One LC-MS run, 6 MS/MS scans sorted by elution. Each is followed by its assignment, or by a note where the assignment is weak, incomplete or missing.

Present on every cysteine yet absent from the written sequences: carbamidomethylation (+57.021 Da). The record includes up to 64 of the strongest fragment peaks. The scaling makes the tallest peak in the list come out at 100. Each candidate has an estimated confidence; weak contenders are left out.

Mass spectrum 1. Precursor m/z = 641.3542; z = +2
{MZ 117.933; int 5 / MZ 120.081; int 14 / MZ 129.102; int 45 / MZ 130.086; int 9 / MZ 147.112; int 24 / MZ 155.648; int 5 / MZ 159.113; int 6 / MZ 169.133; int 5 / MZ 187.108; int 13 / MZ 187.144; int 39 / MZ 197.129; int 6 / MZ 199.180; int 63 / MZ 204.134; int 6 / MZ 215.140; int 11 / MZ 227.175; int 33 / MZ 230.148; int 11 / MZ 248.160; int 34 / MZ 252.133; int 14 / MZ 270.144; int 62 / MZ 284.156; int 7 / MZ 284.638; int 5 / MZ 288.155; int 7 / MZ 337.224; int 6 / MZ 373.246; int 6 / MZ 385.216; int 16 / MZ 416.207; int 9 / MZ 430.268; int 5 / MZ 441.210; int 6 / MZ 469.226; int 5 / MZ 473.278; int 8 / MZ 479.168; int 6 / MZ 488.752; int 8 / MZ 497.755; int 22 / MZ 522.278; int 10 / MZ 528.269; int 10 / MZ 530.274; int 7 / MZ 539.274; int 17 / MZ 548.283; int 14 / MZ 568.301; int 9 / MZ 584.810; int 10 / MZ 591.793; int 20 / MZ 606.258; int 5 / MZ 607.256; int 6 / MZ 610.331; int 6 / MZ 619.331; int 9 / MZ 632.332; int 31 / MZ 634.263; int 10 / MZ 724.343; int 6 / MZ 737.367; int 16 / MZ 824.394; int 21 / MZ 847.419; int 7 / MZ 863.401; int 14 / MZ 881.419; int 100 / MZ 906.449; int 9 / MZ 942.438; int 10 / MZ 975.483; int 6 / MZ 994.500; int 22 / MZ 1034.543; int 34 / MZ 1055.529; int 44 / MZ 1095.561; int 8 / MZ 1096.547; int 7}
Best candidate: IILNDDTVKTK with a sodium ion in place of a proton (+21.982 Da) (unlocalised)
Est. probability: 90%
Peak annotations:
{MZ 117.933; int 5; ion n/a / MZ 120.081; int 14; ion n/a / MZ 129.102; int 45; ion y1-H2O / MZ 130.086; int 9; ion y1-NH3 / MZ 147.112; int 24; ion y1 / MZ 155.648; int 5; ion n/a / MZ 159.113; int 6; ion n/a / MZ 169.133; int 5; ion n/a / MZ 187.108; int 13; ion n/a / MZ 187.144; int 39; ion n/a / MZ 197.129; int 6; ion n/a / MZ 199.180; int 63; ion a2 / MZ 204.134; int 6; ion n/a / MZ 215.140; int 11; ion n/a / MZ 227.175; int 33; ion b2 / MZ 230.148; int 11; ion y2-H2O / MZ 248.160; int 34; ion y2 / MZ 252.133; int 14; ion n/a / MZ 270.144; int 62; ion n/a / MZ 284.156; int 7; ion n/a / MZ 284.638; int 5; ion n/a / MZ 288.155; int 7; ion n/a / MZ 337.224; int 6; ion n/a / MZ 373.246; int 6; ion n/a / MZ 385.216; int 16; ion n/a / MZ 416.207; int 9; ion n/a / MZ 430.268; int 5; ion n/a / MZ 441.210; int 6; ion n/a / MZ 469.226; int 5; ion n/a / MZ 473.278; int 8; ion n/a / MZ 479.168; int 6; ion n/a / MZ 488.752; int 8; ion n/a / MZ 497.755; int 22; ion n/a / MZ 522.278; int 10; ion n/a / MZ 528.269; int 10; ion y9²⁺ / MZ 530.274; int 7; ion n/a / MZ 539.274; int 17; ion n/a / MZ 548.283; int 14; ion n/a / MZ 568.301; int 9; ion b10²⁺ / MZ 584.810; int 10; ion y10²⁺ / MZ 591.793; int 20; ion n/a / MZ 606.258; int 5; ion n/a / MZ 607.256; int 6; ion n/a / MZ 610.331; int 6; ion n/a / MZ 619.331; int 9; ion n/a / MZ 632.332; int 31; ion n/a / MZ 634.263; int 10; ion n/a / MZ 724.343; int 6; ion n/a / MZ 737.367; int 16; ion n/a / MZ 824.394; int 21; ion n/a / MZ 847.419; int 7; ion n/a / MZ 863.401; int 14; ion n/a / MZ 881.419; int 100; ion n/a / MZ 906.449; int 9; ion b8 / MZ 942.438; int 10; ion n/a / MZ 975.483; int 6; ion n/a / MZ 994.500; int 22; ion n/a / MZ 1034.543; int 34; ion b9 / MZ 1055.529; int 44; ion y9 / MZ 1095.561; int 8; ion n/a / MZ 1096.547; int 7; ion n/a}

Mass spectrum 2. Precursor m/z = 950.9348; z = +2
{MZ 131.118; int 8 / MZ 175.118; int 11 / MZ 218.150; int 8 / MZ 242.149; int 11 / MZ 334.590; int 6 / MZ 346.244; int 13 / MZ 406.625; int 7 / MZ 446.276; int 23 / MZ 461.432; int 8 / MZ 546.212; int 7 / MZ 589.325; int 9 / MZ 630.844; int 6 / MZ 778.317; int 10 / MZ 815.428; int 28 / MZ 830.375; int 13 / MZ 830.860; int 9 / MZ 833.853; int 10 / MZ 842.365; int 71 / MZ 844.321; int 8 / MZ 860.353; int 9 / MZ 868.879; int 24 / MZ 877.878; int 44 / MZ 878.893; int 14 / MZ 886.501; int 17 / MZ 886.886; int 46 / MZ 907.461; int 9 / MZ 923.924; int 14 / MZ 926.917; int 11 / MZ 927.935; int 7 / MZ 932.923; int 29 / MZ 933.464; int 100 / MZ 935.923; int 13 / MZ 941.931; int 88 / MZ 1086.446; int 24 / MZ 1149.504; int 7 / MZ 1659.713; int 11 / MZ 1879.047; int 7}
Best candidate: LQSGSGFEELPENEKAK with a calcium ion in place of two protons (+37.947 Da) (unlocalised)
Est. probability: 40%
Peak annotations:
{MZ 131.118; int 8; ion n/a / MZ 175.118; int 11; ion n/a / MZ 218.150; int 8; ion y2 / MZ 242.149; int 11; ion b2 / MZ 334.590; int 6; ion n/a / MZ 346.244; int 13; ion y3 / MZ 406.625; int 7; ion n/a / MZ 446.276; int 23; ion n/a / MZ 461.432; int 8; ion n/a / MZ 546.212; int 7; ion n/a / MZ 589.325; int 9; ion y5 / MZ 630.844; int 6; ion n/a / MZ 778.317; int 10; ion n/a / MZ 815.428; int 28; ion y7 / MZ 830.375; int 13; ion y15²⁺ / MZ 830.860; int 9; ion n/a / MZ 833.853; int 10; ion b15-NH3²⁺ / MZ 842.365; int 71; ion b15²⁺ / MZ 844.321; int 8; ion b8 / MZ 860.353; int 9; ion n/a / MZ 868.879; int 24; ion b16-H2O²⁺ / MZ 877.878; int 44; ion b16²⁺ / MZ 878.893; int 14; ion n/a / MZ 886.501; int 17; ion n/a / MZ 886.886; int 46; ion n/a / MZ 907.461; int 9; ion n/a / MZ 923.924; int 14; ion n/a / MZ 926.917; int 11; ion n/a / MZ 927.935; int 7; ion n/a / MZ 932.923; int 29; ion n/a / MZ 933.464; int 100; ion n/a / MZ 935.923; int 13; ion n/a / MZ 941.931; int 88; ion parent-H2O²⁺ / MZ 1086.446; int 24; ion b10 / MZ 1149.504; int 7; ion n/a / MZ 1659.713; int 11; ion y15 / MZ 1879.047; int 7; ion n/a}

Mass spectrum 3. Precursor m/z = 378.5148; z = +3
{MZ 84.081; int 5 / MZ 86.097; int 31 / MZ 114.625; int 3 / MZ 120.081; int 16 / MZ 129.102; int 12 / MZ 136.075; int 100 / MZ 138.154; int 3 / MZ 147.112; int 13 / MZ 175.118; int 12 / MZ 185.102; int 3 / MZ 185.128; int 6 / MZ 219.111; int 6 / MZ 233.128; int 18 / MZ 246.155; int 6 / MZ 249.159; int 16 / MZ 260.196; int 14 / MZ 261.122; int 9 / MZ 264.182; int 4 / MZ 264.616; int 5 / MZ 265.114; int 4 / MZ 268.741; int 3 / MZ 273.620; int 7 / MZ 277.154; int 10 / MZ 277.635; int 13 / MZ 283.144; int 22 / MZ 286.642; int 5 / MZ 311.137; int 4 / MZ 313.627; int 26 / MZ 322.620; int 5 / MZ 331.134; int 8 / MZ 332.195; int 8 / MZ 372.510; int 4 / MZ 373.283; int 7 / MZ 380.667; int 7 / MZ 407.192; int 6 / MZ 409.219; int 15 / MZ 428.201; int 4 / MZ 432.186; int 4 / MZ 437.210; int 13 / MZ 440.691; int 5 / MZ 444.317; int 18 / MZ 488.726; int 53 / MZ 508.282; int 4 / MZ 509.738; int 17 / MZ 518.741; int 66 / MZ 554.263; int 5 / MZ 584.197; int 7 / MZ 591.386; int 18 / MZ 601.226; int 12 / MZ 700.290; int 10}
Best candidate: PYIVDVYAR with a calcium ion in place of two protons (+37.947 Da) (unlocalised)
Est. probability: 90%
Peak annotations:
{MZ 84.081; int 5; ion n/a / MZ 86.097; int 31; ion immonium L/I / MZ 114.625; int 3; ion n/a / MZ 120.081; int 16; ion n/a / MZ 129.102; int 12; ion n/a / MZ 136.075; int 100; ion immonium Y / MZ 138.154; int 3; ion n/a / MZ 147.112; int 13; ion n/a / MZ 175.118; int 12; ion y1 / MZ 185.102; int 3; ion n/a / MZ 185.128; int 6; ion n/a / MZ 219.111; int 6; ion n/a / MZ 233.128; int 18; ion a2 / MZ 246.155; int 6; ion y2 / MZ 249.159; int 16; ion internal-YI-CO / MZ 260.196; int 14; ion n/a / MZ 261.122; int 9; ion b2 / MZ 264.182; int 4; ion n/a / MZ 264.616; int 5; ion n/a / MZ 265.114; int 4; ion n/a / MZ 268.741; int 3; ion n/a / MZ 273.620; int 7; ion n/a / MZ 277.154; int 10; ion internal-YI / MZ 277.635; int 13; ion n/a / MZ 283.144; int 22; ion n/a / MZ 286.642; int 5; ion n/a / MZ 311.137; int 4; ion n/a / MZ 313.627; int 26; ion n/a / MZ 322.620; int 5; ion y5-NH3²⁺ / MZ 331.134; int 8; ion y5²⁺ / MZ 332.195; int 8; ion n/a / MZ 372.510; int 4; ion parent-H2O³⁺ / MZ 373.283; int 7; ion n/a / MZ 380.667; int 7; ion y6²⁺ / MZ 407.192; int 6; ion n/a / MZ 409.219; int 15; ion y3 / MZ 428.201; int 4; ion y7-H2O²⁺ / MZ 432.186; int 4; ion n/a / MZ 437.210; int 13; ion y7²⁺ / MZ 440.691; int 5; ion n/a / MZ 444.317; int 18; ion n/a / MZ 488.726; int 53; ion n/a / MZ 508.282; int 4; ion y4 / MZ 509.738; int 17; ion y8-H2O²⁺ / MZ 518.741; int 66; ion y8²⁺ / MZ 554.263; int 5; ion n/a / MZ 584.197; int 7; ion n/a / MZ 591.386; int 18; ion n/a / MZ 601.226; int 12; ion n/a / MZ 700.290; int 10; ion n/a}

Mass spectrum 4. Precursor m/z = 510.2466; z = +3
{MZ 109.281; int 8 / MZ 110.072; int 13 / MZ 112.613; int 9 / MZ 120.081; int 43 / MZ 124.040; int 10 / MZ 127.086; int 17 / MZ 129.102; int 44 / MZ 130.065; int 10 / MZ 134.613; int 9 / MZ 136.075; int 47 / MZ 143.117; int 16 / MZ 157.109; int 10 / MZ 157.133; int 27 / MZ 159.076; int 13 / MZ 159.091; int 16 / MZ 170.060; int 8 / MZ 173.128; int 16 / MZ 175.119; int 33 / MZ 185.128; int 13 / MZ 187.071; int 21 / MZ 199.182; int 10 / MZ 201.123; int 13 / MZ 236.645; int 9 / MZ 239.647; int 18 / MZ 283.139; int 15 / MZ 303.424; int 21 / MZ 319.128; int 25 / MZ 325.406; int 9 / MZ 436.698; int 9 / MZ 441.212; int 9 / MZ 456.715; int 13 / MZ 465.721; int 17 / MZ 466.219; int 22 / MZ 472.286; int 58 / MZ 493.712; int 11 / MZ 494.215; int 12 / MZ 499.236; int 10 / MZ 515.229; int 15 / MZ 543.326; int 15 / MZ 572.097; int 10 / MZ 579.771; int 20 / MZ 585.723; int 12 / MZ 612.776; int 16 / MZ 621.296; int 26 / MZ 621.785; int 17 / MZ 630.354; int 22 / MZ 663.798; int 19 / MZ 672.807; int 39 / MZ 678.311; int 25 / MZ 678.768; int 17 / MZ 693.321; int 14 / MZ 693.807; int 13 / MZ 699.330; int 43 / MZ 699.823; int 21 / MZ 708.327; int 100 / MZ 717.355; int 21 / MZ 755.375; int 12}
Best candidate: IAGEIDVYSAPSLR plus a calcium ion in place of two protons (+37.947 Da), site not determined
Est. probability: 90%
Peak annotations:
{MZ 109.281; int 8; ion n/a / MZ 110.072; int 13; ion n/a / MZ 112.613; int 9; ion n/a / MZ 120.081; int 43; ion n/a / MZ 124.040; int 10; ion n/a / MZ 127.086; int 17; ion n/a / MZ 129.102; int 44; ion n/a / MZ 130.065; int 10; ion n/a / MZ 134.613; int 9; ion n/a / MZ 136.075; int 47; ion immonium Y / MZ 143.117; int 16; ion n/a / MZ 157.109; int 10; ion y1-H2O / MZ 157.133; int 27; ion a2 / MZ 159.076; int 13; ion internal-SA / MZ 159.091; int 16; ion n/a / MZ 170.060; int 8; ion n/a / MZ 173.128; int 16; ion internal-SL-CO / MZ 175.119; int 33; ion y1 / MZ 185.128; int 13; ion b2 / MZ 187.071; int 21; ion internal-GE / MZ 199.182; int 10; ion n/a / MZ 201.123; int 13; ion internal-SL / MZ 236.645; int 9; ion y4²⁺ / MZ 239.647; int 18; ion n/a / MZ 283.139; int 15; ion n/a / MZ 303.424; int 21; ion n/a / MZ 319.128; int 25; ion n/a / MZ 325.406; int 9; ion n/a / MZ 436.698; int 9; ion n/a / MZ 441.212; int 9; ion n/a / MZ 456.715; int 13; ion n/a / MZ 465.721; int 17; ion n/a / MZ 466.219; int 22; ion n/a / MZ 472.286; int 58; ion y4 / MZ 493.712; int 11; ion n/a / MZ 494.215; int 12; ion n/a / MZ 499.236; int 10; ion n/a / MZ 515.229; int 15; ion n/a / MZ 543.326; int 15; ion y5 / MZ 572.097; int 10; ion n/a / MZ 579.771; int 20; ion y10²⁺ / MZ 585.723; int 12; ion n/a / MZ 612.776; int 16; ion n/a / MZ 621.296; int 26; ion n/a / MZ 621.785; int 17; ion n/a / MZ 630.354; int 22; ion y6 / MZ 663.798; int 19; ion y12-H2O²⁺ / MZ 672.807; int 39; ion y12²⁺ / MZ 678.311; int 25; ion n/a / MZ 678.768; int 17; ion n/a / MZ 693.321; int 14; ion n/a / MZ 693.807; int 13; ion n/a / MZ 699.330; int 43; ion y13-H2O²⁺ / MZ 699.823; int 21; ion y13-NH3²⁺ / MZ 708.327; int 100; ion y13²⁺ / MZ 717.355; int 21; ion n/a / MZ 755.375; int 12; ion n/a}

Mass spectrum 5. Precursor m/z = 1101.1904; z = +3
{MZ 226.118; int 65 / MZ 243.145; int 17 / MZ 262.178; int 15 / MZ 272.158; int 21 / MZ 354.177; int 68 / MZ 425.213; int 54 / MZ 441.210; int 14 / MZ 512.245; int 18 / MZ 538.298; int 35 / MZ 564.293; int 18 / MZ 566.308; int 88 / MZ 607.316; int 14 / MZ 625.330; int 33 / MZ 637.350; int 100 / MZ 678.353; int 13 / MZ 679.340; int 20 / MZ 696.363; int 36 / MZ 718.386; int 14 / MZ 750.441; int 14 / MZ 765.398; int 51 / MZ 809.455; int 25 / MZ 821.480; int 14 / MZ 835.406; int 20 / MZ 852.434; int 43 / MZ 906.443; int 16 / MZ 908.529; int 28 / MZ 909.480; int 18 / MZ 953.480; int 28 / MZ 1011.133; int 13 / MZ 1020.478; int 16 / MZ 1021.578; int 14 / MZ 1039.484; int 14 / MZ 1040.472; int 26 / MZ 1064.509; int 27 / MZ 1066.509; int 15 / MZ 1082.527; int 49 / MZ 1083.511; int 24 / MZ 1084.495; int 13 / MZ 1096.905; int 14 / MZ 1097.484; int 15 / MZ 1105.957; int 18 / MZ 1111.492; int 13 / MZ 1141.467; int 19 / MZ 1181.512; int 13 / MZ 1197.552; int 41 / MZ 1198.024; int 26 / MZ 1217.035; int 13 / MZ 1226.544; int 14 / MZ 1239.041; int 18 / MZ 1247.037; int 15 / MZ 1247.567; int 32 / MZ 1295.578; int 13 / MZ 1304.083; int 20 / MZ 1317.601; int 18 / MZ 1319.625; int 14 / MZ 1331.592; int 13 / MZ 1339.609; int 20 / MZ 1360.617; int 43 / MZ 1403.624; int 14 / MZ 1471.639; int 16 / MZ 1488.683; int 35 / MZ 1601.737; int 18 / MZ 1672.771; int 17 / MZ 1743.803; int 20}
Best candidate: not identified

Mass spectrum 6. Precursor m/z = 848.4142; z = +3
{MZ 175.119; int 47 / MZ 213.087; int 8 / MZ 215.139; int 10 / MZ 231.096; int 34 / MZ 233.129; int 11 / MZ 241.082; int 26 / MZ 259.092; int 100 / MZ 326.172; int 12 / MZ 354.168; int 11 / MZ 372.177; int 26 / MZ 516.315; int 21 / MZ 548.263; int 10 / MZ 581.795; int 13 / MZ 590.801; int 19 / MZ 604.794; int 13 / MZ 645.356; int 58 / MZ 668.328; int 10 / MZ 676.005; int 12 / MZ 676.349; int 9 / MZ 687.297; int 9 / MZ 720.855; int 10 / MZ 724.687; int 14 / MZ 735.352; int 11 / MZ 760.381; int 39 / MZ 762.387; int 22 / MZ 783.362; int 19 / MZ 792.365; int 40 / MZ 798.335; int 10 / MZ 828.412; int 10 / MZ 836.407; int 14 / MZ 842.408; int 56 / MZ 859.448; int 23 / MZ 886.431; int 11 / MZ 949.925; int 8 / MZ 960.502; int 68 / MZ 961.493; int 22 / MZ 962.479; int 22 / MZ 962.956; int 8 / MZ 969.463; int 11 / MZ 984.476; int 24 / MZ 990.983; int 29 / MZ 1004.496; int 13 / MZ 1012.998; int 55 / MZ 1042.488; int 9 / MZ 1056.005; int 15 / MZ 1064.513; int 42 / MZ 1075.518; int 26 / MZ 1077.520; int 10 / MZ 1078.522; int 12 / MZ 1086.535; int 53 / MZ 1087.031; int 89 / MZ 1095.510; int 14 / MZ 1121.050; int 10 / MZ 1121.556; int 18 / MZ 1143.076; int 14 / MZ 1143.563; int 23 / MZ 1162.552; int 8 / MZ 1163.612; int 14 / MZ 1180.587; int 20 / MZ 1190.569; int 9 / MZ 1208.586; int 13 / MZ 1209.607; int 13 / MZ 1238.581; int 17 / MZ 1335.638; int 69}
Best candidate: none found

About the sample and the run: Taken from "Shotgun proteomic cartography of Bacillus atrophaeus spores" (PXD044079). Organism(s): Bacillus atrophaeus ATCC 9372. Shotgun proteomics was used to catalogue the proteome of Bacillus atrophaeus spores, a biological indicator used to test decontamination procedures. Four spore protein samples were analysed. Sample details: strain: ATCC 9372; material: spores; extract: SDS-PAGE single band, trypsin digest. The digest was prepared with trypsin. Spectra from Q Exactive HF.